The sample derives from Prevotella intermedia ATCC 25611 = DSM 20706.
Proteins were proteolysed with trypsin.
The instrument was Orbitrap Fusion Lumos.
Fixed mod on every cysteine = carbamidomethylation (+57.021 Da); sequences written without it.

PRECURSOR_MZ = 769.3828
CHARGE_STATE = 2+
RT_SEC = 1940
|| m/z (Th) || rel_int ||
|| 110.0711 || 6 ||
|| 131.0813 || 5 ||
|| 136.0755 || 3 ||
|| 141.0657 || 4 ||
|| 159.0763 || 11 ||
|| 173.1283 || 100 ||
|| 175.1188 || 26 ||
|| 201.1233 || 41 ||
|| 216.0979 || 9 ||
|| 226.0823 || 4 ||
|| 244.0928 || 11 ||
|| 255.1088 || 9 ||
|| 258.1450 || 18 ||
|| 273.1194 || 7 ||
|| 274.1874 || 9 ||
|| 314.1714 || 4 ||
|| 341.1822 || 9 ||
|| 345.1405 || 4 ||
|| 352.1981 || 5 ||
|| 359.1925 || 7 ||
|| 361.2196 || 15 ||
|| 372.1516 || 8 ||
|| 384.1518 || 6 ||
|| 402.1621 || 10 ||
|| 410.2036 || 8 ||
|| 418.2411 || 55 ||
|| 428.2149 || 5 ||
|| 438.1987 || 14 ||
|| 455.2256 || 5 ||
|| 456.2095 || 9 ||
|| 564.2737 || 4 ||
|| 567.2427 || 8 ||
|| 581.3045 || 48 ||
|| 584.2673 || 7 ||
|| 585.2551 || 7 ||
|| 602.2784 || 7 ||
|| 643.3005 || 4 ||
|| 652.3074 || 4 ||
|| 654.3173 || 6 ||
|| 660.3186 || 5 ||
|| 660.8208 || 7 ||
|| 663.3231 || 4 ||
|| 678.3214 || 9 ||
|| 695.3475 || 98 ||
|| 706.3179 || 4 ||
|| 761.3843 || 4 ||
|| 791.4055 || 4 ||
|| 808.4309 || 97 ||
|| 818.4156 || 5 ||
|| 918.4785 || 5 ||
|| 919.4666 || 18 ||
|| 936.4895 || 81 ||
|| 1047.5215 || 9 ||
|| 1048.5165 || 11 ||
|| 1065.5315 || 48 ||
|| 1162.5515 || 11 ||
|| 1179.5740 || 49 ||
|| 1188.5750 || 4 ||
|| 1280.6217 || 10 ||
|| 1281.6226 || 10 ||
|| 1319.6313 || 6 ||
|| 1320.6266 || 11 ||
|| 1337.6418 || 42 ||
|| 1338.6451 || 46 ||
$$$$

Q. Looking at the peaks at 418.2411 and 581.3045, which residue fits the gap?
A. The peaks are 163.0634 apart, matching tyrosine (Y) with residue mass 163.0633.

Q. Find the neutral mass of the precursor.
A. It comes to 1536.751 Da, via (m/z − 1.00728) × 2.

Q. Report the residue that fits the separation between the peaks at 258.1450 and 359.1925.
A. The peaks are 101.0475 apart, matching threonine (T) with residue mass 101.0477.

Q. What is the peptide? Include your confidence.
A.
#1 SLGTNEQLNYGSVR (99%)

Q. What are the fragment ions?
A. y1 at 175.12; y2 at 274.19; y3 at 361.22; y4 at 418.24; y5 at 581.30; y6 at 695.35; y7 at 808.43; y8 at 936.49; y9 at 1065.53; y10 at 1179.57; y11 at 1280.62; y12 at 1337.64; b2 at 201.12; b3 at 258.15; b4 at 359.19; b6 at 602.28; y5-NH3 at 564.27; y6-NH3 at 678.32; y7-NH3 at 791.41; y8-H2O at 918.48; y8-NH3 at 919.47; y9-H2O at 1047.52; y10-NH3 at 1162.55; y12-H2O at 1319.63; y12-NH3 at 1320.63; y12-H2O++ at 660.32; b4-H2O at 341.18; b5-H2O at 455.23; b5-NH3 at 456.21; b6-H2O at 584.27; b6-NH3 at 585.26; a2 at 173.13; internal-GT-CO at 131.08; internal-GT-H2O at 141.07; internal-GT at 159.08; internal-TN at 216.10; internal-NE-H2O at 226.08; internal-NE at 244.09; internal-GTN-H2O at 255.11; internal-GTN at 273.12; internal-TNE at 345.14; internal-NEQ at 372.15; internal-GTNE at 402.16; Y immonium at 136.08; y12-H2O++ isotope at 660.82; y9-H2O isotope at 1048.52; y11 isotope at 1281.62; y12 isotope at 1338.65

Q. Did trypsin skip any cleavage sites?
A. There are none.

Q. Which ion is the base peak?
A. The peak at m/z 173.1283 comes from a2, that is, the first 2 residues (SL), charge 1+, minus CO.

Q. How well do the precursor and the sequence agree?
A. The expected m/z is 769.3839, making the error -1.4 ppm.

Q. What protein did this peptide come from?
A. Peptidase M6 (CTM46_07925, A0A2D3LL59), residues 171 to 184; it is shared, with other genes numbering 12.